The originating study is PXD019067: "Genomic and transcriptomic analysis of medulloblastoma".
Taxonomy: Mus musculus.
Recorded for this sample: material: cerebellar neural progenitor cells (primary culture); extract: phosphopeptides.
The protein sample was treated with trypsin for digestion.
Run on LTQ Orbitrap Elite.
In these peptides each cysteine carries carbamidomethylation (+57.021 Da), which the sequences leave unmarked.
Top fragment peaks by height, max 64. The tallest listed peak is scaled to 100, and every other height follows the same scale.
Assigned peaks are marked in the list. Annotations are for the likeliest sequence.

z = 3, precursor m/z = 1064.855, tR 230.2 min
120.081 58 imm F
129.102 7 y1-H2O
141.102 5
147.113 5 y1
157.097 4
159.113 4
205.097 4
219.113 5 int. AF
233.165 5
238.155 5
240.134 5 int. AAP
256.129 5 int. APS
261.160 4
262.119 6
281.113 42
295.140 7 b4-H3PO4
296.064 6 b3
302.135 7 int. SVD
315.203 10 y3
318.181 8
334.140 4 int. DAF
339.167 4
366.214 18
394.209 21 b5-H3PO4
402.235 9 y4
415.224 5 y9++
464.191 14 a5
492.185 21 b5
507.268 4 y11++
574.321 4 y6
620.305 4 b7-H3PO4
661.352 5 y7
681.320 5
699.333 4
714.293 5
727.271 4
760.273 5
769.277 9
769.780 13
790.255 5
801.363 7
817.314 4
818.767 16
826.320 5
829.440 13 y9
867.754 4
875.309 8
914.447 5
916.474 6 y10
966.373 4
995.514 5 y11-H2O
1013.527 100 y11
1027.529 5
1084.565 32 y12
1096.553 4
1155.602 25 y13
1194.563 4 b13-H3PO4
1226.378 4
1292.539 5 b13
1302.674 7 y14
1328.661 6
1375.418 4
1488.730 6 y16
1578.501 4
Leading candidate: GAS(+79.97)PVPESSLTADLLSVDAFAAPSPASTASPAK
P(correct): 99%
Runners-up: nothing close
Modified residues: phosphorylation on S3 | Share of listed intensity explained: 63% | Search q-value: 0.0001 | Source protein: Clathrin coat assembly protein AP180 (Snap91, Q61548) | Position in protein: 598-630 | Species: Mus musculus | Neutral mass: 3191.543 Da | Residues whose order the peaks leave open: G1-S3, P4-V5, P6-D13, L14-V17, D18-A19, P25-A26, T28-A29, P31-A32